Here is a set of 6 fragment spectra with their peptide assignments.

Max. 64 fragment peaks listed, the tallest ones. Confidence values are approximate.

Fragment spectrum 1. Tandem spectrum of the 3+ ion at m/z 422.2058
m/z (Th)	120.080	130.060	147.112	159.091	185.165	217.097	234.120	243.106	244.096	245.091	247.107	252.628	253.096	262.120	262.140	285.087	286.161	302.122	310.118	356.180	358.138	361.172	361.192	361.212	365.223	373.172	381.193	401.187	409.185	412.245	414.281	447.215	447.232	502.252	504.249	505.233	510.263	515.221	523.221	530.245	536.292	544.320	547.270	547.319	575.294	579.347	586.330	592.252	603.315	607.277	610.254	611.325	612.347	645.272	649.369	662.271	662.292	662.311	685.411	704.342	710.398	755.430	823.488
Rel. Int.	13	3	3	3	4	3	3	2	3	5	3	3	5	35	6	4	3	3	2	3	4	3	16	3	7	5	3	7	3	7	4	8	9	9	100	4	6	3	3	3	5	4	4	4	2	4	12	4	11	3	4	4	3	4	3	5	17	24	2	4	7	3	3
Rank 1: FNVWDVGGQDK, probability 0.99
Modifications: none
Formula: C57H81N15O18
Precursor error: +5.7 ppm
Residues the ladder does not order: F1-N2, G8-Q9
Peaks accounted for:
120.080 → Imm-F
147.112 → y1
159.091 → Imm-W
234.120 → a2
244.096 → int. QD
245.091 → b2-NH3
252.628 → y5²⁺
262.120 → b2
262.140 → y2
358.138 → int. GGQD
361.192 → b3
373.172 → y3-NH3
401.187 → int. VWD
447.215 → y4
502.252 → y9²⁺
504.249 → y5
530.245 → b4-NH3
547.270 → b4
603.315 → y6
645.272 → b5-NH3
662.292 → b5

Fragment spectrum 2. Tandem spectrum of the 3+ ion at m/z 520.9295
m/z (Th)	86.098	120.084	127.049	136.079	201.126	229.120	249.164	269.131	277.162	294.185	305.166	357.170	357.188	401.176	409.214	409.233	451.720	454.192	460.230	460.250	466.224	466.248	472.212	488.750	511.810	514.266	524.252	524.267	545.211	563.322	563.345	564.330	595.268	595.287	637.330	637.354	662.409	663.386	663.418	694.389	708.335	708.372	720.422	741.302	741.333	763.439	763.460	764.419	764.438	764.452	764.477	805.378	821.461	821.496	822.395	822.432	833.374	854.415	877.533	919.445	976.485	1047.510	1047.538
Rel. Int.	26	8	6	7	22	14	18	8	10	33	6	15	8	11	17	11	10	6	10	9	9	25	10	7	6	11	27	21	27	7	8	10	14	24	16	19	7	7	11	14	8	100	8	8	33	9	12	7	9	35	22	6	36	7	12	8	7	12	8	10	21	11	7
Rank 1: GDLDIAGPNLEGDFK, probability 0.99
Modifications: none
Formula: C68H105N17O25
Precursor error: +12.7 ppm
Residues the ladder does not order: G1-I5, N9-L10, F14-K15
Peaks accounted for:
86.098 → Imm-L/I
294.185 → y2
409.214 → y3
451.720 → y8-NH3²⁺
460.230 → y8²⁺
466.224 → y4
488.750 → y9²⁺
524.252 → y10²⁺
595.268 → y5
805.378 → y7-NH3
822.395 → y7
919.445 → y8
976.485 → y9
1047.510 → y10

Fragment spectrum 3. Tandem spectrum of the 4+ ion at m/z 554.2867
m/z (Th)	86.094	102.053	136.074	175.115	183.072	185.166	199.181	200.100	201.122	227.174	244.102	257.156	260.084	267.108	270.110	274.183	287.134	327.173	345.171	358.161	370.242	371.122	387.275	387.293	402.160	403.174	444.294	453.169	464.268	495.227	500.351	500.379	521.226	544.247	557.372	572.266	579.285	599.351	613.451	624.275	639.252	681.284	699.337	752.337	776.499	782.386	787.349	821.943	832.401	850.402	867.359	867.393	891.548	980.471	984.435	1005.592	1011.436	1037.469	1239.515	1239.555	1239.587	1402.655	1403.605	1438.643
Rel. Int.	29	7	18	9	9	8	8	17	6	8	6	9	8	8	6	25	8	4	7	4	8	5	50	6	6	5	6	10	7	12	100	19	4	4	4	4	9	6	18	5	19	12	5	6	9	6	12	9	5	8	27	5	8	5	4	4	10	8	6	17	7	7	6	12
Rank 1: AQSDGIWGEHEIDYILLVR, probability 0.99
Modifications: none
Formula: C100H152N26O31
Precursor error: +2.7 ppm
Residues the ladder does not order: A1-Q2, G5-I6, W7-I12, V18-R19
Peaks accounted for:
86.094 → Imm-L/I
102.053 → Imm-E
136.074 → Imm-Y
199.181 → int. IL-CO
200.100 → b2
227.174 → int. IL
257.156 → y2-NH3
267.108 → int. EH
270.110 → b3-NH3
274.183 → y2
287.134 → b3
358.161 → int. EID
370.242 → y3-NH3
387.275 → y3
402.160 → b4
453.169 → int. GEHE
500.351 → y4
521.226 → int. EIDY
572.266 → b6
613.451 → y5
776.499 → y6
821.943 → y13²⁺
891.548 → y7
1438.643 → b13

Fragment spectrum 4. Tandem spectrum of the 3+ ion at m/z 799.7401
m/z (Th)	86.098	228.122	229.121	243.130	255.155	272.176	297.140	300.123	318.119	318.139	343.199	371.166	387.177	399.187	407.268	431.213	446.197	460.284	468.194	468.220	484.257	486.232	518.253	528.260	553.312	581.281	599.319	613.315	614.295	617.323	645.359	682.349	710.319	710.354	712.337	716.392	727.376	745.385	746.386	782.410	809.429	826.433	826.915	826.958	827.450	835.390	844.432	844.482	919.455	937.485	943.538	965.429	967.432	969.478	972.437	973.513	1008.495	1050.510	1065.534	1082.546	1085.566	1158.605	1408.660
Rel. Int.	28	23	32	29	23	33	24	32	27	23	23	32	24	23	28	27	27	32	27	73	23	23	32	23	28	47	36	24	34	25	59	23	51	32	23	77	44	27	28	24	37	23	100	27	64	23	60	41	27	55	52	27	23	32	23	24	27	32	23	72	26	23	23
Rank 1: TTDLSVQPPSADLEVQAGQVDVK, probability 0.90
Modifications: none
Formula: C102H169N27O39
Precursor error: -3.6 ppm
Residues the ladder does not order: T1-D3, P8-E14, V15-Q16, G18-Q19, V20-K23
Peaks accounted for:
86.098 → Imm-L/I
300.123 → b3-H2O
318.139 → b3
343.199 → y3-H2O
431.213 → b4
460.284 → y4
518.253 → b5
599.319 → b6-H2O
617.323 → b6
645.359 → y6
716.392 → y7
727.376 → b7-H2O
745.385 → b7
827.450 → y8-NH3
943.538 → y9
1008.495 → b10-H2O

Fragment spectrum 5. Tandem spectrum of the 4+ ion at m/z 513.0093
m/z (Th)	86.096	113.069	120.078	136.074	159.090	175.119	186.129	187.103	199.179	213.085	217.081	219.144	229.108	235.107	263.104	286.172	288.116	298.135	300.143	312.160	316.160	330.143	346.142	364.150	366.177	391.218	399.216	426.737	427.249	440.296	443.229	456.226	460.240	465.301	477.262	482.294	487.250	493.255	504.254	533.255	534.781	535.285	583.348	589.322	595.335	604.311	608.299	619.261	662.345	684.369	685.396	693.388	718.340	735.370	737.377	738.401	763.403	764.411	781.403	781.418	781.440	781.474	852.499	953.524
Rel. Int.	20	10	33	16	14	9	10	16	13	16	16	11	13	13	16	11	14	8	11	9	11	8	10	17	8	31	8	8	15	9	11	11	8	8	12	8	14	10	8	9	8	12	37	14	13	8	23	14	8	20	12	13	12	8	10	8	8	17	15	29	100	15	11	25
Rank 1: GMNFSVVVFDTAPTGHTLR, probability 0.90
Modifications: none
Formula: C91H141N25O27S
Precursor error: -3.3 ppm
Residues the ladder does not order: G1-V8, T14-L18
Peaks accounted for:
86.096 → Imm-L/I
120.078 → Imm-F
175.119 → y1
346.142 → int. FDT-H2O
364.150 → int. FDT
391.218 → y7²⁺
426.737 → y8²⁺
477.262 → y9²⁺
534.781 → y10²⁺
608.299 → y11²⁺
619.261 → b6-NH3
684.369 → y6
764.411 → y7-NH3
781.440 → y7
953.524 → y9

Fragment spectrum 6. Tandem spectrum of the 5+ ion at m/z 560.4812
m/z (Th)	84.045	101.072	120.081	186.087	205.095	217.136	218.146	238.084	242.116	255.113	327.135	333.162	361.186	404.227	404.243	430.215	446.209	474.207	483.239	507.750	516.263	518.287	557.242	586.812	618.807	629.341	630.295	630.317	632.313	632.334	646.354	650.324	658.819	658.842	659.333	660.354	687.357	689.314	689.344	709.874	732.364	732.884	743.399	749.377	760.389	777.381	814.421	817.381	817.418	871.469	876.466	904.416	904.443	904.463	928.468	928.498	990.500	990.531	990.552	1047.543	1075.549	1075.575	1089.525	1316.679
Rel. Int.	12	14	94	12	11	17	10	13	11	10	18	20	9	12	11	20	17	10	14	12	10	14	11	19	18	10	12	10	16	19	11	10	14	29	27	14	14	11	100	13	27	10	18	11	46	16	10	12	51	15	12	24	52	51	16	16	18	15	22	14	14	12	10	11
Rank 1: SGPFGQIFRPDNFVFGQSGAGNNWAK, probability 0.99
Modifications: none
Formula: C128H180N36O36
Precursor error: +12.0 ppm
Residues the ladder does not order: G2-P3, F4-G5, Q6-I7, F8-R9, P10-N12, V14-F15, G16-Q17, G19-A20, A25-K26
Peaks accounted for:
84.045 → Imm-Q-NH3
101.072 → Imm-Q
120.081 → Imm-F
186.087 → int. GAG
218.146 → y2
242.116 → b3
361.186 → int. NFV
404.227 → y3
446.209 → b5
507.750 → y10-H2O²⁺
557.242 → b6-NH3
632.313 → y5
658.819 → b12²⁺
659.333 → y13-H2O²⁺
687.357 → b7
689.344 → y6
732.364 → b13²⁺
817.381 → y8
904.416 → y9
904.443 → y25³⁺
990.500 → b9
1089.525 → y11

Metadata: The sample under study is from Homo sapiens. Human dermal fibroblast proteome digested, analysed without prefractionation on a two-meter-long monolithic silica C18 capillary column coupled to a TripleTOF 5600; searched with ProteinPilot, X!Tandem and Comet at 1% FDR. Digestion: trypsin. Mass spectrometer: TripleTOF 5600.